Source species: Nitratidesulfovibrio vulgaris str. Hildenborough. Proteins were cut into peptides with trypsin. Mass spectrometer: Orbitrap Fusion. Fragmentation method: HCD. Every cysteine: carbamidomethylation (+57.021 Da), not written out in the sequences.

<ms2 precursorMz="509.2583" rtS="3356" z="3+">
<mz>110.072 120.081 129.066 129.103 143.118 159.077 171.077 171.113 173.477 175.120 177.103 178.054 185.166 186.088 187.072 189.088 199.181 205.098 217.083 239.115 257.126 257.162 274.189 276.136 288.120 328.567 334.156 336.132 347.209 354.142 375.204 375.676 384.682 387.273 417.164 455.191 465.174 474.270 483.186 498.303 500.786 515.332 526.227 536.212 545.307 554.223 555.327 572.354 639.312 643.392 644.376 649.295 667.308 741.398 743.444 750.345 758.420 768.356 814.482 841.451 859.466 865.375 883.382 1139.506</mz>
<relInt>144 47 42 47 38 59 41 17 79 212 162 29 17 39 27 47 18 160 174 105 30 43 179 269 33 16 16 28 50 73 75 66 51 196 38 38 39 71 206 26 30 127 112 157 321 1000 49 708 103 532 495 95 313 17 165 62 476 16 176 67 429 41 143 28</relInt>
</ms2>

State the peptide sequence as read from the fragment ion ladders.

A precursor at m/z 509.2583 with charge 3+ means a neutral mass of 1524.753 Da.

y series from the C-terminal end, starting value H2O + H+ (19.018):
y1 175.120: +156.102 = R
y2 274.189: +99.069 = V
y3 387.273: +113.084 = L/I
y4 515.332: +128.059 = Q
y5 572.354: +57.022 = G
y6 643.392: +71.038 = A
y7 758.420: +115.028 = D
y8 859.466: +101.046 = T
Interval from the last y ion to the full peptide (MH+): 666.29 = an unassigned stretch

In the b series, reading runs from the N-terminus and begins at a proton (1.007):
b2 239.115: +238.108 = a gap that fits H + T (order open)
b3 354.142: +115.027 = D
b4 483.186: +129.044 = E
b5 554.223: +71.037 = A
b6 667.308: +113.085 = L/I
b7 768.356: +101.048 = T
b8 883.382: +115.026 = D
b? 1139.506: +256.124 = a mass that would fit Q + Q
Difference between MH+ less water and the last b ion: 368.24 = an unassigned stretch

Partial sequence: <238.108>DEALTDAGQLVR. Mass does not tell L from I, so L stands for either.

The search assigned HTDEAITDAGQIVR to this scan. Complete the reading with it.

HT accounts for the 238.108 gap (calc. 238.107).
Total: 1524.753 Da calculated, 1524.753 Da from the precursor.

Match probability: 0.99
Fragment matches: imm(H) 110.072; internal AG 129.066; internal DA-CO 159.077; y1 175.120; internal GQ 186.088; internal DA 187.072; internal TD-CO 189.088; internal TD 217.083; b2 239.115; internal AGQ 257.126; y2-NH3 257.162; y2 274.189; internal TDA 288.120; b6++ 334.156; b3-H2O 336.132; b3 354.142; b7-H2O++ 375.676; b7++ 384.682; y3 387.273; internal TDEA 417.164; a4 455.191; b4-H2O 465.174; b4 483.186; y4-NH3 498.303; y4 515.332; a5 526.227; b5-H2O 536.212; b5 554.223; y5-NH3 555.327; y5 572.354; a6 639.312; y6 643.392; b6-H2O 649.295; b6 667.308; y7-NH3 741.398; b7-H2O 750.345; y7 758.420; b7 768.356; y8-H2O 841.451; y8 859.466; b8-H2O 865.375; b8 883.382; b11 1139.506
Probably co-isolated: GFAVVAAEVR, 2+, precursor 509.79. Ions: b2 205.098; b3 276.136; b4 375.204; b5 474.270; b6 545.307; y6 644.376; y7 743.444; y8 814.482